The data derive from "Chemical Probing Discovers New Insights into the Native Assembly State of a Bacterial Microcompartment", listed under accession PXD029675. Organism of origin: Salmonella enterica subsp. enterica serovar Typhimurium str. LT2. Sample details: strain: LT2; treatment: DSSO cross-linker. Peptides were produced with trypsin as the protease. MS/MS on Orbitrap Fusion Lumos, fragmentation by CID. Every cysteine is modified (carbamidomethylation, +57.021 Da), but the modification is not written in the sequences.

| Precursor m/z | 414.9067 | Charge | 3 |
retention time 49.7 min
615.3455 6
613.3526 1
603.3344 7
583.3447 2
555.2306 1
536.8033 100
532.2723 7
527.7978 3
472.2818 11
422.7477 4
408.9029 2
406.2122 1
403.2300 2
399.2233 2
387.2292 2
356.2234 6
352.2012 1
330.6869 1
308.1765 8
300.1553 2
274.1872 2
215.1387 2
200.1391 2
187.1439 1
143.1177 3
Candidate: GIEVALKELDR
Conf.: very high, 99%
Not ruled out: none
Mods: none
Formula: C54H95N15O18
Share of listed intensity explained: 82%
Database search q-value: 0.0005
Residues the ladder does not order: G1-I2, L9-R11
Explained peaks:
536.8033 → y9++
472.2818 → y8++
532.2723 → y4
356.2234 → b7++
422.7477 → y7++
527.7978 → y9-H2O++
143.1177 → a2
387.2292 → y6++
403.2300 → y3
399.2233 → b4
300.1553 → b3
408.9029 → prec-H2O+++
583.3447 → b6
330.6869 → y5++